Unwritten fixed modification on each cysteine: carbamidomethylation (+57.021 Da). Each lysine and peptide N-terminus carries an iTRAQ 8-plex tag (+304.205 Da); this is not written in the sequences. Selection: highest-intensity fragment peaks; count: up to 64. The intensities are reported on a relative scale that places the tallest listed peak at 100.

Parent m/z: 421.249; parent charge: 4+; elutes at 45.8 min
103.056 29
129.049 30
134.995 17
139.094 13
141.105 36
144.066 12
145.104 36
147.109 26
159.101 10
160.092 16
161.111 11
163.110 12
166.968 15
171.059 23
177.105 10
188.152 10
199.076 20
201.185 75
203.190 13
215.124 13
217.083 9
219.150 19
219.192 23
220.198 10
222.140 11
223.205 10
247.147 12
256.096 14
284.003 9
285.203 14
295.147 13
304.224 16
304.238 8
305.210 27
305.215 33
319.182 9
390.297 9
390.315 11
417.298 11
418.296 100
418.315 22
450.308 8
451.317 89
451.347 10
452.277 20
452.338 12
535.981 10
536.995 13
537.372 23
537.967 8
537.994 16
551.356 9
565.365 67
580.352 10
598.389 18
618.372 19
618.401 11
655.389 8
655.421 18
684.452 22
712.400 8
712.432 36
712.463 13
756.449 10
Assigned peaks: b1+ 418.296, y1+ 451.317, b2+ 565.365, b3+ 712.432, intact tag 305.210, a2+ 537.372, y2+ 598.389, y4+ 756.449, a1+ 390.297
Ranking:
  LFFVDTGFK	99%
Modifications: only the fixed ones
Formula: C68[13C]14H124N16[15N]2O19
Calculated mass: 1680.9701 Da
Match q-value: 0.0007
From protein: Ribosome biogenesis protein NOP53 (Nop53, Q8BK35)
Observed mass: 1680.967 Da
Order taken from the database: V4-D5, T6-G7

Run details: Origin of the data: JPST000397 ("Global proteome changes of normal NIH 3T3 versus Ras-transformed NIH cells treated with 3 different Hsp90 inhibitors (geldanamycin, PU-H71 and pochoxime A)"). Sample: Mus musculus. Conditions of this sample: material: cultured fibroblast cells; time: 24 h treatment; medium: DMEM with 10% fetal bovine serum; mixed in run: normal NIH-3T3 and Ras-transformed NIH-3T3 cells treated with vehicle (DMSO), geldanamycin, PU-H71 or pochoxime A. The digest was prepared with trypsin. Tandem mass spectra were obtained on TripleTOF 5600.